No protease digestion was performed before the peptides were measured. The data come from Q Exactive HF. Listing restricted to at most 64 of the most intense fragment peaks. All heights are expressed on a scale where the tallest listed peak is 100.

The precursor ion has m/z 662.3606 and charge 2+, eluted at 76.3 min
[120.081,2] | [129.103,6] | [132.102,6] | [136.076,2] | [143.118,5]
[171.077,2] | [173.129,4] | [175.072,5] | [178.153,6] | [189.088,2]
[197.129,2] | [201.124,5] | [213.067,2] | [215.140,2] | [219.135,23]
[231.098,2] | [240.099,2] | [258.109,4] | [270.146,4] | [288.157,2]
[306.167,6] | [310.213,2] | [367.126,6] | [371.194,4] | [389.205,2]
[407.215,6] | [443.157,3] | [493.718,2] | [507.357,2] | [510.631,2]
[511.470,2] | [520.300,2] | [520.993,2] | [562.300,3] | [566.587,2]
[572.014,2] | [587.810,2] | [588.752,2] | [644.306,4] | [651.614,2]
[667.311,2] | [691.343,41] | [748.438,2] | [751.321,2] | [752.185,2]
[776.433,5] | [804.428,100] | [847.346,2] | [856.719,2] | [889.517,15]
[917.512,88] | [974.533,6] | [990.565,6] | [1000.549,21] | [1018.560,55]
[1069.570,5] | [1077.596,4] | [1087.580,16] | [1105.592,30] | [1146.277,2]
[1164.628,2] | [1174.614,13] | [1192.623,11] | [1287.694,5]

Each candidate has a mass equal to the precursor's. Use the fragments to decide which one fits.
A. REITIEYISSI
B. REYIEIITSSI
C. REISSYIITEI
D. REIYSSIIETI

B, sequence REYIEIITSSI.

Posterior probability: 99%
Assignments: 132.102 [y_1]; 136.076 [imm. Y]; 171.077 [internal TS-18]; 175.072 [internal SS]; 189.088 [internal TS]; 197.129 [internal IT-18]; 201.124 [y_2-18]; 215.140 [internal IT]; 219.135 [y_2]; 288.157 [y_3-18]; 306.167 [y_3]; 389.205 [y_4-18]; 407.215 [y_4]; 520.300 [y_5]; 562.300 [b_4]; 587.810 [b_10-18^2]; 691.343 [b_5]; 776.433 [a_6]; 804.428 [b_6]; 889.517 [a_7]; 917.512 [b_7]; 990.565 [a_8]; 1000.549 [b_8-18]; 1018.560 [b_8]; 1077.596 [a_9]; 1087.580 [b_9-18]; 1105.592 [b_9]; 1164.628 [a_10]; 1174.614 [b_10-18]; 1192.623 [b_10]